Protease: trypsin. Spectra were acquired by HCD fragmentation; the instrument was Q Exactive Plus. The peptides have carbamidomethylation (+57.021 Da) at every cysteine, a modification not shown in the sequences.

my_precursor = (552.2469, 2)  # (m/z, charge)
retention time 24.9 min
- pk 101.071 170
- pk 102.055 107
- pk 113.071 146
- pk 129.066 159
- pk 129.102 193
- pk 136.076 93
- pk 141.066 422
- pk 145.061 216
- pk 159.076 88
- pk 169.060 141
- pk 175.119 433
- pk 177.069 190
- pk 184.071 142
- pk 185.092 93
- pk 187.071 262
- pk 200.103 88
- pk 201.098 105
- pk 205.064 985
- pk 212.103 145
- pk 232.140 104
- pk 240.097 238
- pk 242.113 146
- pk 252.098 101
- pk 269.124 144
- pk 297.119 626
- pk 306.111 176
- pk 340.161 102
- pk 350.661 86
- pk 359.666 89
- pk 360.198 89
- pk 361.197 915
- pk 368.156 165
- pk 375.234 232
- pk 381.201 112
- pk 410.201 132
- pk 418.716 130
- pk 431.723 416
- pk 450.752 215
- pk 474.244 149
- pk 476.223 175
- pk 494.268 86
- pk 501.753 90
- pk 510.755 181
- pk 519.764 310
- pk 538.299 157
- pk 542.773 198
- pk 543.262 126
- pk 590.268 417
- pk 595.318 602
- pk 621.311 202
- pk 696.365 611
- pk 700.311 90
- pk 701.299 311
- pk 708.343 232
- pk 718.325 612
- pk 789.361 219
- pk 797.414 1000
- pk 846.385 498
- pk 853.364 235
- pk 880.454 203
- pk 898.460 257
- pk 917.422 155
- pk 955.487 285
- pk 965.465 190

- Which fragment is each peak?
  175.12 = y1; 361.20 = y2; 476.22 = y3; 590.27 = y4; 718.33 = y5; 359.67 = y5²⁺; 789.36 = y6; 846.39 = y7; 917.42 = y8; 187.07 = b2; 700.31 = y5-H2O; 701.30 = y5-NH3; 350.66 = y5-H2O²⁺; 169.06 = b2-H2O; 240.10 = b3-H2O; 297.12 = b4-H2O; 368.16 = b5-H2O; 102.06 = a1; 159.08 = a2; 200.10 = int AGA; 101.07 = Q immonium

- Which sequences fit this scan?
  EGAGAQNDWR
Confidence: high
Probable co-eluting peptide: M[Oxidation]GTTTGYTVR/2 at m/z 551.76, with 205.06 = b2; 306.11 = b3; 375.23 = y3; 538.30 = y4; 595.32 = y5; 696.37 = y6; 797.41 = y7; 898.46 = y8; 955.49 = y9